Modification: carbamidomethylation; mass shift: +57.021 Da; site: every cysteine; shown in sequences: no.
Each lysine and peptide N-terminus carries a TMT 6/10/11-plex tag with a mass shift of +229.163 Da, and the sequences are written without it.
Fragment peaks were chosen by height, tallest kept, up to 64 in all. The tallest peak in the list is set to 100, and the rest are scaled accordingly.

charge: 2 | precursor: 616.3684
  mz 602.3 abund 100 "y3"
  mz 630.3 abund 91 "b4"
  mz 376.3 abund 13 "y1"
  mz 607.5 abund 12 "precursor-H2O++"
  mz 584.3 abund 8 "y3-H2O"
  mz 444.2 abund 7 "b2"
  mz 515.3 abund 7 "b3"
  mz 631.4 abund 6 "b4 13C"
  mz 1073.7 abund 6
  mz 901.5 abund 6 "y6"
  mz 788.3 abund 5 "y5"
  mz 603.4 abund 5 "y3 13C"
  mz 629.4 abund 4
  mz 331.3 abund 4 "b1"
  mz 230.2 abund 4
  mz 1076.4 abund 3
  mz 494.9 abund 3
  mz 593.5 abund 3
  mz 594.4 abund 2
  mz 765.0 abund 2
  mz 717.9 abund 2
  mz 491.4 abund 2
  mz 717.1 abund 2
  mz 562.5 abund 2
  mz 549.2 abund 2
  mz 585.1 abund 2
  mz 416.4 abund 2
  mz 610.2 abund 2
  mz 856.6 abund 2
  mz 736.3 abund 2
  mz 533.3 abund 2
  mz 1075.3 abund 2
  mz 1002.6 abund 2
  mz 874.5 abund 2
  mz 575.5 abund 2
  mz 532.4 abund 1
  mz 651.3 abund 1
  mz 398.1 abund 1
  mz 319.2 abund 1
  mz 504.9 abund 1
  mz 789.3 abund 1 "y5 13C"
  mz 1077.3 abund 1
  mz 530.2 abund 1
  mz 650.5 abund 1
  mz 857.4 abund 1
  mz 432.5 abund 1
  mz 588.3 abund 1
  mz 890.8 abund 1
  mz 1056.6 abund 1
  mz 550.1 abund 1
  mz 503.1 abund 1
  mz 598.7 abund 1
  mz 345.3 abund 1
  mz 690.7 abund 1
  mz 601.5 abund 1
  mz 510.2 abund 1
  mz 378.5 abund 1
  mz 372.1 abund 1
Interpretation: TIADPEK (prob. 0.99)
Modified residues: only the fixed ones
Monoisotopic mass: 1230.7225 Da
Mass error: -0.2 ppm
Species: Mus musculus
Precursor neutral mass: 1230.722 Da

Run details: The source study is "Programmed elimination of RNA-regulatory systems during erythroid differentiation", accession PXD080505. The study's record names Homo sapiens and Mus musculus. Experimental condition: material: sorted blood reticulocytes; method: TMT multiplexed, SPS-MS3 with FAIMS; fraction: BPRP fraction 12. Proteolysis: trypsin. Fragmentation technique: CID. Fragments were measured at unit resolution, so match them within 0.5 m/z.